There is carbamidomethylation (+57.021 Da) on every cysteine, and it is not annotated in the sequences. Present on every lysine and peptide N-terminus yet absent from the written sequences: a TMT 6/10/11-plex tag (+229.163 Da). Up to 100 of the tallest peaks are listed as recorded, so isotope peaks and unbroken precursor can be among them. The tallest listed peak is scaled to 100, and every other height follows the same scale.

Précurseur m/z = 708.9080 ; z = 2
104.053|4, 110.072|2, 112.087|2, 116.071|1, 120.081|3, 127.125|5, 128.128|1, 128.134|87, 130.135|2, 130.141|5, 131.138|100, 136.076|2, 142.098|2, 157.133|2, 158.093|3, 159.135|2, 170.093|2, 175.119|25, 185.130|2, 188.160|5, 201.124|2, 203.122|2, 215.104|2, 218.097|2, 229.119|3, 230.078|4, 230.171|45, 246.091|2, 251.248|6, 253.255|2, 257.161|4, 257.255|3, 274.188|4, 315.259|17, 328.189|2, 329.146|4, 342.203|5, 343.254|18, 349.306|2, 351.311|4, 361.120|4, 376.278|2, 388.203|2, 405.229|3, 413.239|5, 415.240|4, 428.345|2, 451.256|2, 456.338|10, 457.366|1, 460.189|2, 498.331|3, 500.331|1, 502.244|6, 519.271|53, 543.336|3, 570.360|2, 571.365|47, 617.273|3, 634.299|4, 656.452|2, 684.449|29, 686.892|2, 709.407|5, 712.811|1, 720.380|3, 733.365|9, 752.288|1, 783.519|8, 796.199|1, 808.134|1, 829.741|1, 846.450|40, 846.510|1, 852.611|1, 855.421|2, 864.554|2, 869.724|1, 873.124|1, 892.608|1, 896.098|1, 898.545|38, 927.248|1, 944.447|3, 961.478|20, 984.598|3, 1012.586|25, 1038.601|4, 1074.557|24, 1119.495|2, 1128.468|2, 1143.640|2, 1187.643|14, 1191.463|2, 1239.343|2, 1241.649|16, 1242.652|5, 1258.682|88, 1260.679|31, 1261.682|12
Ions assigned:
y1: 175.119
y2: 274.188
y3: 405.229
y4: 519.271
y5: 634.299
y6: 733.365
y7: 846.450
y8: 961.478
y9: 1074.557
b1: 343.254
b2: 456.338
b3: 571.365
b4: 684.449
b5: 783.519
b6: 898.545
b7: 1012.586
y1-NH3: 158.093
y2-NH3: 257.161
y3-NH3: 388.203
y4-NH3: 502.244
y5-NH3: 617.273
y8-NH3: 944.447
a1: 315.259
a2: 428.345
a4: 656.452
a7: 984.598
internal-LD-CO: 201.124
internal-VD: 215.104
internal-NM-CO: 218.097
internal-LD: 229.119
internal-DN: 230.078
internal-NM: 246.091
internal-DIV: 328.189
internal-VDN: 329.146
internal-LDI: 342.203
internal-DNM: 361.120
internal-VDNM: 460.189
imm(M): 104.053
imm(R-NH3): 112.087
tag ion: 230.171
reporter: 127.125
reporter: 128.128
reporter: 128.134
reporter: 130.135
reporter: 130.141
reporter: 131.138
Proposed peptide: LLDIVDNMVR 99%
PTMs: only the fixed ones
Molecular formula: C59[13C]4H110N15[15N]O18S
Calculated mass: 1415.8009 Da
Error: +0.4 ppm
Bonds covered: 9 of 9
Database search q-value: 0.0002

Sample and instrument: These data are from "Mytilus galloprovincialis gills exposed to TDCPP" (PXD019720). Sample from Mytilus galloprovincialis. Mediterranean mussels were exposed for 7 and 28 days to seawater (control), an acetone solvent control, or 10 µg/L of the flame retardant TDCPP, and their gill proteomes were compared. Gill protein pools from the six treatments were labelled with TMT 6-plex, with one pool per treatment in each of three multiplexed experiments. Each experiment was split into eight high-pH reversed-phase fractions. Recorded for this sample: run type: fraction series; material: gills; mixed conditions: control, solvent control (acetone) and TDCPP 10 µg/L at 7 and 28 days; extract: high pH reversed-phase peptide fraction; fraction: fraction 6. Proteolysis: trypsin. MS used: LTQ Orbitrap Elite.